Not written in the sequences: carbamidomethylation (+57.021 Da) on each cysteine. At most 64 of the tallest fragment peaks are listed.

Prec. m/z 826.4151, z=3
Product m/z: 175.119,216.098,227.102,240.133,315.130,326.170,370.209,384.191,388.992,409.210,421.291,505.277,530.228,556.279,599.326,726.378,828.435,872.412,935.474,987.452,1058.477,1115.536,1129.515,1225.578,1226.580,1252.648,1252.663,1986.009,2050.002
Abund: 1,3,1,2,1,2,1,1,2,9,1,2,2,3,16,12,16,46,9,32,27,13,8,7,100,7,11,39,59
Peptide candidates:
* VAAGADQLPEVTVPAAN[Deamidated]GSEPQQAR	90%
Theoretical neutral mass: 2476.2194 Da
Share of listed intensity explained: 58%
Bond coverage: 9 of 24
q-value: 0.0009
Neutral mass: 2476.223 Da
Residues the ladder does not order: V1-A5, D6-L8, P9-V13, G18-E20, P21-A24
Labelled peaks: y_1 = 175.119, internal-PE = 227.102, internal-PAA = 240.133, internal-ADQ = 315.130, internal-PEV = 326.170, b_5 = 370.209, y_5 = 599.326, b_8 = 726.378, y_8 = 872.412, y_9 = 987.452, y_10 = 1058.477, y_11 = 1129.515, y_12 = 1226.580

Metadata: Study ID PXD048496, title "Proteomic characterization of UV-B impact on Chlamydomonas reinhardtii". This one is from Chlamydomonas reinhardtii. Sample conditions: material: cells, membrane-enriched pellet; treatment: control (UV-B blocked); time: 16 h; medium: High Salt Medium. Enzymatic digestion was performed using trypsin. Instrument = Q Exactive HF.